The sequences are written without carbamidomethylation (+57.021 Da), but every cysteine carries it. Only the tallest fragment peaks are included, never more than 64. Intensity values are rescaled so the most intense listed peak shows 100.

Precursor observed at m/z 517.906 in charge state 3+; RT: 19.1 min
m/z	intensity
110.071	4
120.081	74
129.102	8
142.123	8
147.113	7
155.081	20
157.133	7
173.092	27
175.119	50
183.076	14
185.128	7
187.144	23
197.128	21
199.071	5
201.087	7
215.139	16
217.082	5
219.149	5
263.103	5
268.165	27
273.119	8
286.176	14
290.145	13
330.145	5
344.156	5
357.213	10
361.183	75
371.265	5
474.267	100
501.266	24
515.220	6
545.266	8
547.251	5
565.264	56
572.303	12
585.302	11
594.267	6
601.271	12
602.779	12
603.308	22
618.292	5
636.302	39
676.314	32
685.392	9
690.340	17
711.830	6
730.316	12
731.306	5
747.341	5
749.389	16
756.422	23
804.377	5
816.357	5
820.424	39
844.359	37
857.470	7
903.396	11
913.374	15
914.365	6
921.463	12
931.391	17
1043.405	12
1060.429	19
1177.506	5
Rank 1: EAFDRENSELADR
Est. probability: 99%
PTMs: none
Formula: C63H98N20O26
Calculated monoisotopic mass: 1550.6961 Da
Bonds covered: 11 of 12
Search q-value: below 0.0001
Organism: Sordaria macrospora
Stretches of unproven order: R5-E6
Peak assignments:
ion	m/z
Imm-F	120.081
LA-CO internal	157.133
a2	173.092
y1	175.119
b2-H2O	183.076
LA internal	185.128
SE-H2O internal	199.071
b2	201.087
SE internal	217.082
FD internal	263.103
y2-NH3	273.119
y2	290.145
b3-H2O	330.145
y3-NH3	344.156
y3	361.183
y4	474.267
DREN internal	515.220
y9²⁺	545.266
y5-H2O	585.302
y10-NH3²⁺	594.267
b5-H2O	601.271
y10²⁺	602.779
y5	603.308
y11²⁺	676.314
y6	690.340
y12²⁺	711.830
b6-H2O	730.316
y7	804.377
b7-H2O	844.359
b8-H2O	931.391
b9-H2O	1060.429

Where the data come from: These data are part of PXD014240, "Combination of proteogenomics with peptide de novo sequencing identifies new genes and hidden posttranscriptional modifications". Sample from Sordaria macrospora. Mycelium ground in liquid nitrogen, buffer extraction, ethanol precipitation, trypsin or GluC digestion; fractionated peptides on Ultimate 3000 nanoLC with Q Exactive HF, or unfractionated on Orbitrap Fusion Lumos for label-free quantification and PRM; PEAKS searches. Experimental condition: strain: R19027 (wild type); genotype: wild type; genome: PRJNA391581; material: mycelium; time: 7 days; medium: BMM liquid medium; method: trypsin digestion, pH 8. The proteins were cleaved with trypsin.